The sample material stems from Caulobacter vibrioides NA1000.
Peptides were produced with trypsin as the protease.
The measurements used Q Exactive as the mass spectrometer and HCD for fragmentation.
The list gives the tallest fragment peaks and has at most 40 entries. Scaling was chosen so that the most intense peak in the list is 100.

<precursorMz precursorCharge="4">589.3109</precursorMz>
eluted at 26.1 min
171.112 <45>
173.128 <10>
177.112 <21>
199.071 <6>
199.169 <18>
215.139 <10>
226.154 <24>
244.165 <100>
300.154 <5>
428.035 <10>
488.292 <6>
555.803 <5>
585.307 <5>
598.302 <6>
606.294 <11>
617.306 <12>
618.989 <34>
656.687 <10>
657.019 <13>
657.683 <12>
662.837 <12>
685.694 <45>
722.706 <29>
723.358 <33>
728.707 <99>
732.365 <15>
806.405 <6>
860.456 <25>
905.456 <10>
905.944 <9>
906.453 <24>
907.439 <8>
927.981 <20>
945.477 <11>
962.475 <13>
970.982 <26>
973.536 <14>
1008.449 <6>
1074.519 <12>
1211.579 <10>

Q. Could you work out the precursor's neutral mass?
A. By the relation M = (m/z − 1.00728) × 4, M is 2353.214 Da.

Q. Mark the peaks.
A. 244.165 y2, 488.292 y4, 732.365 y6, 860.456 y7, 973.536 y8, 555.803 y9^2+, 585.307 y15^3+, 927.981 y16^2+, 618.989 y16^3+, 656.687 y17^3+, 685.694 y18^3+, 728.707 y19^3+, 171.112 b2, 300.154 b3, 226.154 y2-H2O, 215.139 internal IT, 657.019 y17^3+ isotope

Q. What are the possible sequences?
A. GIESITLDRGAMHLKDELMPK (firm)

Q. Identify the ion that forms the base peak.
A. The peak at m/z 244.165 is the ion y2, which here means the last 2 residues (PK), charge 1+.

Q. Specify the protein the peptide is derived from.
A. Argininosuccinate synthase (argG, B8GXL9), residues 294 to 314.

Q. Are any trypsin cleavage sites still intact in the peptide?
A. 2; cleavage was missed after R9 and K15.

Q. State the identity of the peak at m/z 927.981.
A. At m/z 927.981: y16^2+, corresponding to the last 16 residues (TLDRGAMHLKDELMPK), charge 2+.